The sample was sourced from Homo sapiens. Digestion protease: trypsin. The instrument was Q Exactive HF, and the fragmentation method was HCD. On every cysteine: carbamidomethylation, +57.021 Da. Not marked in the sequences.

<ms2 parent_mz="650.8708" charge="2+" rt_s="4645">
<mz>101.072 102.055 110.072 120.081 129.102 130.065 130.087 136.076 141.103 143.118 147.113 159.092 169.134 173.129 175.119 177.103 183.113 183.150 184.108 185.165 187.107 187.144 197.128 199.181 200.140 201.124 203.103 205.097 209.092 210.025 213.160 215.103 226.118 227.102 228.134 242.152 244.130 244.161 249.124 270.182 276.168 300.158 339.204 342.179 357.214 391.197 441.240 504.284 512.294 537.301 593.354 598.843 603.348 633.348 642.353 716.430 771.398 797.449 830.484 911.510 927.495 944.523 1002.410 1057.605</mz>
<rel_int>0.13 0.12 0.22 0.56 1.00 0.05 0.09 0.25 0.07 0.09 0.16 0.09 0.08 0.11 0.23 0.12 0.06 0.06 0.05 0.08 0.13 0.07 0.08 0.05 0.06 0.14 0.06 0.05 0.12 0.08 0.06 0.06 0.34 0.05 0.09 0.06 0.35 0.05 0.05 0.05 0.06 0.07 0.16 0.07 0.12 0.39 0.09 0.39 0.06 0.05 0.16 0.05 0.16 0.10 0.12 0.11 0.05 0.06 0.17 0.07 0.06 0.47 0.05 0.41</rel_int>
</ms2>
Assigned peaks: y1 +K at 147.113; y3 +FD(-h2o) at 391.197; y4 +L at 504.284; y5 +V at 603.348; y6 +L at 716.430; y7 +N at 830.484; y8 +N at 944.523; y10^2 +KL at 593.354; b2 +DK at 244.130; b3 +L at 357.214; b7 at 797.449; b9 +LF at 1057.605; y1-H2O at 129.102; y1-NH3 at 130.087; y8-NH3 at 927.495; b2-H2O at 226.118; b2-NH3 at 227.102; b3-H2O at 339.204; p-NH3^2 at 642.353; int. LV-CO at 185.165; int. LN-CO at 200.140; int. LV at 213.160; int. LN at 228.134; int. LNN at 342.179; immonium F at 120.081
Suggested sequence: DKLNNLVLFD(-h2o)K
Probability correct: 0.60